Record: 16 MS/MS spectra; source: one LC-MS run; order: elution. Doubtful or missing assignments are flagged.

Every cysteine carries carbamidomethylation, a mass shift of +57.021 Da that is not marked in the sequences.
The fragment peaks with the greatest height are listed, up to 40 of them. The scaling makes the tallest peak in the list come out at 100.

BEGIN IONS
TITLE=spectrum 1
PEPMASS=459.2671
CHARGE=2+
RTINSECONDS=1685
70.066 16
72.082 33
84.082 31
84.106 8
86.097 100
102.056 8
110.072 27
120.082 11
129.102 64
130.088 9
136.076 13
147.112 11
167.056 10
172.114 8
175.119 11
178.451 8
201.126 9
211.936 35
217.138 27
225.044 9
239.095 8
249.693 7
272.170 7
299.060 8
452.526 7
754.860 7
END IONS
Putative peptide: unidentified
Observed mass: 916.520 Da

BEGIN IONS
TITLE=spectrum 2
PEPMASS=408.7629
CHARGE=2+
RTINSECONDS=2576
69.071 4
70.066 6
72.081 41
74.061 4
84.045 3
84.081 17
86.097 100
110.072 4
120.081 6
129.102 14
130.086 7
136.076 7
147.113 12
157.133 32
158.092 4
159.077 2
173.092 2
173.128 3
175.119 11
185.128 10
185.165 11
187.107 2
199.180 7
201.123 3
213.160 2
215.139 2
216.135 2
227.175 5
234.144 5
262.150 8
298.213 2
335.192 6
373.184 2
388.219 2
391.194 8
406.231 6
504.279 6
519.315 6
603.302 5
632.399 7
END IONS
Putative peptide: AIILATSK
Confidence in the match: 0.95
Share of listed intensity explained: 64% | Observed mass: 815.511 Da
Peaks accounted for: {"y1+": 147.113, "y2+": 234.144, "y3+": 335.192, "y4+": 406.231, "y5+": 519.315, "y6+": 632.399, "b2+": 185.128, "b3+": 298.213, "y1-H2O+": 129.102, "y1-NH3+": 130.086, "y2-H2O+": 216.135, "y4-H2O+": 388.219, "a2+": 157.133, "internal AT": 173.092, "internal II-CO": 199.180, "internal II": 227.175, "immonium T": 74.061, "immonium K-NH3": 84.081, "immonium L/I": 86.097}

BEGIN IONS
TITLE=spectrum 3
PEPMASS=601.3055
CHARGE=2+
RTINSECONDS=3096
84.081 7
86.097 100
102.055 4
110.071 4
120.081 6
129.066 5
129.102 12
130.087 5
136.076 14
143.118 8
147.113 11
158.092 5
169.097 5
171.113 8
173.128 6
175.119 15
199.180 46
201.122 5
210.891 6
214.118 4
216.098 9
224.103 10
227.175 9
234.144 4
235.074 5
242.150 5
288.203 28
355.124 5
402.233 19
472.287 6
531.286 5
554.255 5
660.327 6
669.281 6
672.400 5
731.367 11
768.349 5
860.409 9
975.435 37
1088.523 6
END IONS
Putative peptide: IIDEAEQDLR
Confidence in the match: 0.99
Share of listed intensity explained: 60% | Observed mass: 1200.596 Da
Peaks accounted for: {"y1+": 175.119, "y2+": 288.203, "y4+": 531.286, "y5+": 660.327, "y6+": 731.367, "y7+": 860.409, "y8+": 975.435, "y9+": 1088.523, "b2+": 227.175, "y1-NH3+": 158.092, "a2+": 199.180, "immonium L/I": 86.097, "immonium E": 102.055}

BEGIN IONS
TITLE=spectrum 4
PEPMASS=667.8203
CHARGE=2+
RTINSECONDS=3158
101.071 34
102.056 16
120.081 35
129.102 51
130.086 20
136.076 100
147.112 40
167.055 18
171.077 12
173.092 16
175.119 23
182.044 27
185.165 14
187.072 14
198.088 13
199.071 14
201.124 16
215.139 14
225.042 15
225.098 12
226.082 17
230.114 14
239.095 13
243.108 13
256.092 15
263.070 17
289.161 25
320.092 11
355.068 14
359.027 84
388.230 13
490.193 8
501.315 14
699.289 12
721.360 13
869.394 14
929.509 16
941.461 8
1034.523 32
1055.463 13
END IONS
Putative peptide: QNLGQFANDAEK
Confidence in the match: 0.60
Alternatives: something else (confidence 0.40)
Observed mass: 1333.626 Da
Peaks accounted for: {"y1+": 147.112, "b2+": 243.108, "y1-H2O+": 129.102, "y1-NH3+": 130.086, "b2-H2O+": 225.098, "b2-NH3+": 226.082, "a1+": 101.071, "immonium E": 102.056, "immonium F": 120.081}

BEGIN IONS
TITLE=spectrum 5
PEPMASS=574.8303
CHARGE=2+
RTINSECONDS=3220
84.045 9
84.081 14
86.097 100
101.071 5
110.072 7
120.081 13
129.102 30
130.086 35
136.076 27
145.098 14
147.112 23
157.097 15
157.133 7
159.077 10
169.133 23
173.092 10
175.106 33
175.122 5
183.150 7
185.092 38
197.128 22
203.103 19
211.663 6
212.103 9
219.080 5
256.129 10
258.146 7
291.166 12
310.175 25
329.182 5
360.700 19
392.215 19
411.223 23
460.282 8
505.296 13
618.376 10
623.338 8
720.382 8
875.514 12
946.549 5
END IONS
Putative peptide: no reliable match
Observed mass: 1147.646 Da

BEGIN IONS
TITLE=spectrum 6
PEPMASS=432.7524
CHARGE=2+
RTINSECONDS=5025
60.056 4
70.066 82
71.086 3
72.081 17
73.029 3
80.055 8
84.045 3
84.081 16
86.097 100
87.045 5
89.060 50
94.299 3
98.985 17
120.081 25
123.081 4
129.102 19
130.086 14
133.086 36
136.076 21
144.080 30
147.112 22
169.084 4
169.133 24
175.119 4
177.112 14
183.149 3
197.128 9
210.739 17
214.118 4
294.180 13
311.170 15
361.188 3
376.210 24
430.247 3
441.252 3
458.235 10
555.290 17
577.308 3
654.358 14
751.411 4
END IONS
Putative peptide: no confident match
Observed mass: 863.490 Da

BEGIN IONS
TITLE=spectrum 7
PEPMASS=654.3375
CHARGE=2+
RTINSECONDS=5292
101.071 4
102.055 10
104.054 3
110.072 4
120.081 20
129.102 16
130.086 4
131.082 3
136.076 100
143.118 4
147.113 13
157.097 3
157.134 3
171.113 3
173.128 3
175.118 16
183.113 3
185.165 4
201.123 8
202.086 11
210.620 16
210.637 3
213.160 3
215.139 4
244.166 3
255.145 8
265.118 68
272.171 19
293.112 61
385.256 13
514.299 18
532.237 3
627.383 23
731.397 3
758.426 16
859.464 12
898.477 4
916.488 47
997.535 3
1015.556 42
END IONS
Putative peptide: no peptide assigned
Observed mass: 1306.660 Da

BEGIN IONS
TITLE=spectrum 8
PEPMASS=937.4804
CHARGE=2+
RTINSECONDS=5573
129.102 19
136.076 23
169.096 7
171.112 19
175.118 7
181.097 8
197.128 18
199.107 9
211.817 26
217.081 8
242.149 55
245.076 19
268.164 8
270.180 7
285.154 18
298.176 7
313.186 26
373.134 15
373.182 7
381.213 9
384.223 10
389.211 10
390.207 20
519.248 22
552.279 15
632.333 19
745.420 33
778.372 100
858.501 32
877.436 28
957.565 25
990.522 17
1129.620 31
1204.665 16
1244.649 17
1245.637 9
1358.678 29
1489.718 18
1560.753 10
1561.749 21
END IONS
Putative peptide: unidentified
Observed mass: 1872.946 Da

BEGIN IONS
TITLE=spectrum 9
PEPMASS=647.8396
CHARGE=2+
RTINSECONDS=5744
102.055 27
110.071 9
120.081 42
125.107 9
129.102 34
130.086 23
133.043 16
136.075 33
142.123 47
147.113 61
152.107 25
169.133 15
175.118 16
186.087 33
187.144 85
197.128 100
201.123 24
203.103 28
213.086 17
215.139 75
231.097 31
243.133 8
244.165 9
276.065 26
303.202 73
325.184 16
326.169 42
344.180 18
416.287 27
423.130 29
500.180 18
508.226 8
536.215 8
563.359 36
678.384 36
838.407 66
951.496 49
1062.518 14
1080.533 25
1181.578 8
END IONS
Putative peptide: not identified
Observed mass: 1293.665 Da

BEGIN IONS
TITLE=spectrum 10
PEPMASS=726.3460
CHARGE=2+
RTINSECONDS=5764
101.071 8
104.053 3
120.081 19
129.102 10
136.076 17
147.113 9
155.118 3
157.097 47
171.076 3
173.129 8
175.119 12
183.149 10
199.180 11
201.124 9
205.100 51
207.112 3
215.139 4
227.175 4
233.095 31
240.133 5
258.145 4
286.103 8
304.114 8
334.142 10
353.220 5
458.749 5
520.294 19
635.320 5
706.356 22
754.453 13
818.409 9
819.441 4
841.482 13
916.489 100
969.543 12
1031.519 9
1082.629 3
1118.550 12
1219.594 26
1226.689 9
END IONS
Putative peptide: unassigned
Observed mass: 1450.677 Da

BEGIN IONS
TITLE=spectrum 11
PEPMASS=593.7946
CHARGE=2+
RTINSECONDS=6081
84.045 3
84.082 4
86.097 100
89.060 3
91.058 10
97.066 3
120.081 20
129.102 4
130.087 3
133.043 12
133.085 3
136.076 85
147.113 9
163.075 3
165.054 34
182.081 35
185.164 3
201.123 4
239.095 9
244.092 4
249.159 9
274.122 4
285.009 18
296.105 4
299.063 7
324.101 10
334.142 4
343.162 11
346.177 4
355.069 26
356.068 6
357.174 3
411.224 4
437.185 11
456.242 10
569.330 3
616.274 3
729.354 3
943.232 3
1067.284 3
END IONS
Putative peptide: IGGEVLCYIY
Confidence in the match: 0.90
Share of listed intensity explained: 60% | Observed mass: 1185.575 Da
Peaks accounted for: {"y1+": 182.081, "b4+": 357.174, "b5+": 456.242, "b6+": 569.330, "b7+": 729.354, "internal GGE": 244.092, "internal LC": 274.122, "internal CY-CO": 296.105, "internal CY": 324.101, "internal GGEV": 343.162, "internal LCY": 437.185, "immonium E-H2O": 84.045, "immonium L/I": 86.097, "immonium C(cam)": 133.043, "immonium Y": 136.076}

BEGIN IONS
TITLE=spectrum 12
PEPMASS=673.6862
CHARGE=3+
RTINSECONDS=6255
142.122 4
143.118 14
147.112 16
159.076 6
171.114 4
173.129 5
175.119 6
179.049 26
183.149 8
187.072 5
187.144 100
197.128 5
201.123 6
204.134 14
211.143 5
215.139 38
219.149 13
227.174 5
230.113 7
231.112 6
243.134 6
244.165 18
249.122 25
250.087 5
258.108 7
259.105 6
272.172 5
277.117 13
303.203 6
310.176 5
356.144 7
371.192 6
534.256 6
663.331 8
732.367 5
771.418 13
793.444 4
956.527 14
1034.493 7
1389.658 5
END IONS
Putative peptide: unassigned
Observed mass: 2018.037 Da

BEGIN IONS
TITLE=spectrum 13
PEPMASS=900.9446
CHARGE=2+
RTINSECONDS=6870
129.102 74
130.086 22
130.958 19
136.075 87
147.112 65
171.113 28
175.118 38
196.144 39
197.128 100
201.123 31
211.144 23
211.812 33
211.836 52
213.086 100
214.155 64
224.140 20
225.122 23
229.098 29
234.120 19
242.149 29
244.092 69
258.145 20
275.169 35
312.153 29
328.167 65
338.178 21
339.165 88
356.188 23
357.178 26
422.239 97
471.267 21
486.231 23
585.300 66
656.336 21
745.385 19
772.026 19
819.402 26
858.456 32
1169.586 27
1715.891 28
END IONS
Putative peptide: QLNFEEAAELAYFGAK
Confidence in the match: 0.99
Share of listed intensity explained: 51% | Observed mass: 1799.875 Da
Peaks accounted for: {"y1+": 147.112, "y3+": 275.169, "y4+": 422.239, "y5+": 585.300, "y6+": 656.336, "y11+": 1169.586, "b2+": 242.149, "b3+": 356.188, "y1-H2O+": 129.102, "y1-NH3+": 130.086, "y2-NH3+": 201.123, "y3-NH3+": 258.145, "b2-H2O+": 224.140, "b2-NH3+": 225.122, "b3-H2O+": 338.178, "b3-NH3+": 339.165, "b4-NH3+": 486.231, "a2+": 214.155, "immonium Y": 136.075}

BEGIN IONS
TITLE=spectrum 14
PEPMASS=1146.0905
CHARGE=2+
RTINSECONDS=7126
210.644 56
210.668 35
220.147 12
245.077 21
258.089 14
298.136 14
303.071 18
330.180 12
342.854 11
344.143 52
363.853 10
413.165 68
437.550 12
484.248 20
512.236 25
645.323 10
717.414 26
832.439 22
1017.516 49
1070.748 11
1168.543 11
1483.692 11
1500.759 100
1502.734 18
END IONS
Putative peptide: unidentified
Observed mass: 2290.166 Da

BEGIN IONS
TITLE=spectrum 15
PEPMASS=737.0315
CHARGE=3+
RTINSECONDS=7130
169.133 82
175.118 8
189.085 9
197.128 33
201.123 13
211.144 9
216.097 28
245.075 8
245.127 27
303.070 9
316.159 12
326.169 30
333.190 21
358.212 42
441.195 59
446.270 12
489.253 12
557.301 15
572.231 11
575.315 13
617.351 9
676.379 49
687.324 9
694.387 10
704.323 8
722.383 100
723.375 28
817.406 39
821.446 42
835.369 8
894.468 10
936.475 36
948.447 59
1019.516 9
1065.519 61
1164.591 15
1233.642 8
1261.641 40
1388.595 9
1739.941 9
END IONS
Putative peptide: unidentified
Observed mass: 2208.073 Da

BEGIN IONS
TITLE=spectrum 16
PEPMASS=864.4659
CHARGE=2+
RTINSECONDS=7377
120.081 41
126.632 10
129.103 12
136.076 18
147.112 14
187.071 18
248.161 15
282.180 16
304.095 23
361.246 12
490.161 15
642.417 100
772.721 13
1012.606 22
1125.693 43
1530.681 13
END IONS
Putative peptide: DAMGDILEQLPLALTK
Confidence in the match: 0.99
Share of listed intensity explained: 75% | Observed mass: 1726.917 Da
Peaks accounted for: {"y1+": 147.112, "y2+": 248.161, "y3+": 361.246, "y6+": 642.417, "y9+": 1012.606, "y10+": 1125.693, "b2+": 187.071, "b5+": 490.161, "y1-H2O+": 129.103, "internal PLA": 282.180, "internal MGD": 304.095}

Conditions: The sample: organism: human gut metagenome; material: feces. Digest: trypsin. The experiment used Q Exactive HF as its mass spectrometer.